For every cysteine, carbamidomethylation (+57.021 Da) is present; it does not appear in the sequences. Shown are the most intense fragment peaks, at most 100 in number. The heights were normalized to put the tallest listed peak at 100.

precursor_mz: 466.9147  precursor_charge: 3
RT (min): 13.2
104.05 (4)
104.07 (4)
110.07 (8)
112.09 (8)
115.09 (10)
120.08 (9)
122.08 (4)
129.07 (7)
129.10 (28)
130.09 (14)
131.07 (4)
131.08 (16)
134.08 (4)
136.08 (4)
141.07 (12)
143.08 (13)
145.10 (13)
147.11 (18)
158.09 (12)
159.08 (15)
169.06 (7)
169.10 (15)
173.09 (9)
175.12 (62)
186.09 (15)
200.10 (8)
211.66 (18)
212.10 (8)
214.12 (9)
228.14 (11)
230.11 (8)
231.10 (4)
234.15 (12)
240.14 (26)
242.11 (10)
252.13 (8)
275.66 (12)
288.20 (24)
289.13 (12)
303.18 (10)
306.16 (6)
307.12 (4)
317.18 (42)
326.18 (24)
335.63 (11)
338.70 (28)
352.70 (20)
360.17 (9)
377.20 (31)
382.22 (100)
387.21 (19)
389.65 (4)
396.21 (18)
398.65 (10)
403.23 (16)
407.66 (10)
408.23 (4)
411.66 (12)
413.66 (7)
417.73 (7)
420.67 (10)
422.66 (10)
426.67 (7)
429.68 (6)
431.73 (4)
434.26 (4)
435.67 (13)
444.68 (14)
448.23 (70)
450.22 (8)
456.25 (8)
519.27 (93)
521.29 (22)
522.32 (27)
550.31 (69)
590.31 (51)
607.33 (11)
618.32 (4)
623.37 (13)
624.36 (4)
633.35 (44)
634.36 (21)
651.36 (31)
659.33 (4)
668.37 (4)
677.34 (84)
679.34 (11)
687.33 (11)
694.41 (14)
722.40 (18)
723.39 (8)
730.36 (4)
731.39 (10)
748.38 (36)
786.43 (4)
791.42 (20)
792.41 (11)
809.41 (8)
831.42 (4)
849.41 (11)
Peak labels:
  175.12 y1+
  306.16 y2+
  377.20 y3+
  448.23 y4+
  519.27 y5+
  590.31 y6+
  677.34 y7+
  748.38 y8+
  228.14 b2+
  382.22 b4+
  240.14 b5++
  550.31 b6+
  275.66 b6++
  651.36 b7+
  326.18 b7++
  722.40 b8+
  158.09 y1-NH3+
  289.13 y2-NH3+
  360.17 y3-NH3+
  659.33 y7-H2O+
  730.36 y8-H2O+
  831.42 y9-H2O+
  633.35 b7-H2O+
  317.18 b7-H2O++
  352.70 b8-H2O++
  791.42 b9-H2O+
  792.41 b9-NH3+
  396.21 b9-H2O++
  431.73 b10-H2O++
  522.32 a6+
  623.37 a7+
  694.41 a8+
  115.09 int. AA-CO
  131.08 int. AS-CO
  141.07 int. AS-H2O
  143.08 int. AA
  145.10 int. AT-CO
  159.08 int. AS
  169.10 int. AP
  173.09 int. AT
  212.10 int. ASA-H2O
  214.12 int. AAA
  230.11 int. ASA
  252.13 int. PGP
  104.05 immonium M
  112.09 immonium R-NH3
Sequence: RAPGPATASAAAAMR - near certain
Modified residues: none | Elemental formula: C57H99N21O18S | Monoisotopic mass: 1397.7198 Da | Error: +1.8 ppm | Intensity explained: 67% | Bond coverage: 12 of 14 | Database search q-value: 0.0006 | Precursor neutral mass: 1397.722 Da | Residues the ladder does not order: R1-A2, P3-G4

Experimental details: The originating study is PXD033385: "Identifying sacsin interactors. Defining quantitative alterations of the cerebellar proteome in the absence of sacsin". Organisms in this study: Homo sapiens and Mus musculus. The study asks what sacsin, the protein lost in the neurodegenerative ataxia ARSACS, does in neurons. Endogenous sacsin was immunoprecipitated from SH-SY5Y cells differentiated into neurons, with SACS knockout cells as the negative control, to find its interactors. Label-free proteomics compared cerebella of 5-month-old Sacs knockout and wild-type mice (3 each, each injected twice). Sample conditions: strain: SH-SY5Y; material: SH-SY5Y cells differentiated into neurons; genotype: SACS knockout; treatment: anti-sacsin immunoprecipitation; extract: sacsin immunoprecipitation eluate; method: Q Exactive HF. Proteolysis was carried out with trypsin. Fragmentation was carried out by HCD.